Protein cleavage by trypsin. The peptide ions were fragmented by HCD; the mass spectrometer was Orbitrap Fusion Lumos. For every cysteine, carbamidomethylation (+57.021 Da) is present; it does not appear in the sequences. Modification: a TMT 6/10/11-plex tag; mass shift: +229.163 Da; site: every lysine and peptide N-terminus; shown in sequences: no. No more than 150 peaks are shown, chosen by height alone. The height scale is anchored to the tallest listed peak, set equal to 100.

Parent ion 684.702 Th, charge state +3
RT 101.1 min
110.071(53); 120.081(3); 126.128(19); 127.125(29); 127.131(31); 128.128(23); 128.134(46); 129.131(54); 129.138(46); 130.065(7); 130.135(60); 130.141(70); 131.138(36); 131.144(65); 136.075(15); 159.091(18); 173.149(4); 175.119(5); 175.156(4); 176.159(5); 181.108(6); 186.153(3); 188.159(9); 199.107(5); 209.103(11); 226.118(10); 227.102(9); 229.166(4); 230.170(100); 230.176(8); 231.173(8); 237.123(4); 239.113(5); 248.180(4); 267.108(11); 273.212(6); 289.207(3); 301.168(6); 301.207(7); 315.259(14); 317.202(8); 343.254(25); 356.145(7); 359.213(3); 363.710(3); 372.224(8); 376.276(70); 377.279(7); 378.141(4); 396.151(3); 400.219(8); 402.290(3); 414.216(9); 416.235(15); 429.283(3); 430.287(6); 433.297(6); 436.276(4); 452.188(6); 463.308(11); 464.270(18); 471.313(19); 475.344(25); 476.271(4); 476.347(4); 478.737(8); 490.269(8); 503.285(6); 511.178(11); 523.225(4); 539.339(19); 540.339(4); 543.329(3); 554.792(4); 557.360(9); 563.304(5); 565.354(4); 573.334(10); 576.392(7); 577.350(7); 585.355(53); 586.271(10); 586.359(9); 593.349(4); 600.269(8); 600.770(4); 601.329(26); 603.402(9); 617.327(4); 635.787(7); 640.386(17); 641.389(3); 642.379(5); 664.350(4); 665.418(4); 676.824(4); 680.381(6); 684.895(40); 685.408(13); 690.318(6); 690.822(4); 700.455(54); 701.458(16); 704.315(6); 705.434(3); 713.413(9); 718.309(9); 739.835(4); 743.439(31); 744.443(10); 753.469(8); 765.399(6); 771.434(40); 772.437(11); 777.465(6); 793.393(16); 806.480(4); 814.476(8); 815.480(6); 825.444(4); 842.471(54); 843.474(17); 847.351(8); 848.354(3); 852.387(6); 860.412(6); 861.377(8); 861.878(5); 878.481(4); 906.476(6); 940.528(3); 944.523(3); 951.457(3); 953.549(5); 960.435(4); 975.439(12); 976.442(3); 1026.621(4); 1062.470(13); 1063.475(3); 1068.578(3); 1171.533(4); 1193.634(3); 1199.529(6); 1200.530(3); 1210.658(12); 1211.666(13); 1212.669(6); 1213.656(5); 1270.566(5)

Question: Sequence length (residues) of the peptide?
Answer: 13 residues in total.

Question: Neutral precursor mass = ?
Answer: It is 2051.084 Da, since (m/z − 1.00728) × 3 gives that value.

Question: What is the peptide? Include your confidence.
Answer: LQNWAHEEDPQVK
Probability correct: 0.99
Lower-ranked matches: none in contention

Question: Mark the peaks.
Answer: 110.07 is H immonium; 126.13 is reporter ion; 127.13 is reporter ion; 127.13 is reporter ion; 128.13 is reporter ion; 128.13 is reporter ion; 129.13 is reporter ion; 129.14 is reporter ion; 130.14 is reporter ion; 130.14 is reporter ion; 131.14 is reporter ion; 131.14 is reporter ion; 159.09 is W immonium; 230.17 is whole tag; 231.17 is whole tag 13C; 315.26 is a1; 343.25 is b1; 376.28 is y1; 377.28 is y1 13C; 378.14 is int. HEE-18; 396.15 is int. HEE; 471.31 is b2; 475.34 is y2; 476.35 is y2 13C; 490.27 is b6^2; 511.18 is int. HEED; 554.79 is b7^2; 557.36 is a3; 585.36 is b3; 586.36 is b3 13C; 603.40 is y3; 676.82 is b9^2; 700.46 is y4; 701.46 is y4 13C; 743.44 is a4; 744.44 is a4 13C; 771.43 is b4; 772.44 is b4 13C; 814.48 is a5; 815.48 is a5 13C; 825.44 is b5-17; 842.47 is b5; 843.47 is b5 13C; 944.52 is y6
Likely also present: ADFTEISK (2+, m/z 684.89): 416.24 is b2; 463.31 is y2; 563.30 is b3; 576.39 is y3; 664.35 is b4; 705.43 is y4; 793.39 is b5; 806.48 is y5; 906.48 is b6; 953.55 is y6; 1068.58 is y7